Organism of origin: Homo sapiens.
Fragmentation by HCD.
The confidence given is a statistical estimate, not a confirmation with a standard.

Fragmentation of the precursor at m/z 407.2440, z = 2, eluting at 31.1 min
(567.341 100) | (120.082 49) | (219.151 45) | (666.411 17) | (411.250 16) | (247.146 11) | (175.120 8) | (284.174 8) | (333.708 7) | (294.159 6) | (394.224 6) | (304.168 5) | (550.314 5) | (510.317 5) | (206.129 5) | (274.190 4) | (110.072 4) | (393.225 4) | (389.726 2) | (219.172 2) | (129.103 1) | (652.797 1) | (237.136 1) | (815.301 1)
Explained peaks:
175.12,y(1) +R
274.19,y(2) +V
411.25,y(3) +H
510.32,y(4) +V
567.34,y(5) +G
284.17,y(5)++
666.41,y(6) +V
333.71,y(6)++
247.15,b(2) +FV
304.17,b(3) +G
394.22,y(3)-NH3
550.31,y(5)-NH3
219.15,a(2)
237.14,internal-VH
294.16,internal-GVH
393.23,internal-VGVH
110.07,imm. H
120.08,imm. F
Assignment: FVGVHVR
Confidence in the match: 0.99
Theoretical neutral mass: 812.4657 Da
Explained intensity: 96%
Precursor neutral mass: 812.473 Da